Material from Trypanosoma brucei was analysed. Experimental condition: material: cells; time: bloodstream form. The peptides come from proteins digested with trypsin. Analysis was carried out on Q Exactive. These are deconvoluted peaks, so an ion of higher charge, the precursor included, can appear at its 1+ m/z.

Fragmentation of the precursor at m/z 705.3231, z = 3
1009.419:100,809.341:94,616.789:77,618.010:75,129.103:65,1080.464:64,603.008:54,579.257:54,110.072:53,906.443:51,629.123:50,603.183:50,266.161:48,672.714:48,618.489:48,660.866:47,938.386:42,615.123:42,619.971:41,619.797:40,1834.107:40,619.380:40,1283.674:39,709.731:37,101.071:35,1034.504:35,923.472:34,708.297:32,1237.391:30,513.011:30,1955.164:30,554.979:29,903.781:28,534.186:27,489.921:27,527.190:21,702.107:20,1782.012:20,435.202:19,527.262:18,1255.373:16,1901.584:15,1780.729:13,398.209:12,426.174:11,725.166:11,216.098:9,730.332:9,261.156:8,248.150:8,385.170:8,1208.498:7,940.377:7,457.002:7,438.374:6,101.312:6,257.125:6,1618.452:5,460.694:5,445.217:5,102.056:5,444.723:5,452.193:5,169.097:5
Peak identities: y2 +NK 261.156, y3 +C(pam) 435.202, y5 +GS 579.257, y6 +E 708.297, y7 +T 809.341, y8 +E 938.386, y9 +A 1009.419, y10 +A 1080.464, b2 +HK 266.161, b8 906.443, b9 +Q 1034.504, y1-H2O 129.103, y8-H2O++ 460.694, b2-H2O 248.150, b8-H2O++ 444.723, b8-NH3++ 445.217, internal PAES 385.170, imm. Q 101.071, imm. E 102.056, imm. H 110.072
Leading candidate: HKPAESQQQAAETEGSC(pam)NK (high, 90%)
PTMs: propionamide on C17
Elemental formula: C84H136N28O34S
Calculated monoisotopic mass: 2112.9494 Da
Precursor error: -0.9 ppm
Intensity explained: 38%
Backbone bonds with an ion: 10 of 18
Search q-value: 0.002
Protein: Variant surface glycoprotein MITAT 1.2 (P26332)
Protein's organism: Trypanosoma brucei
Residues the ladder does not order: H1-K2, P3-Q8, G15-S16, N18-K19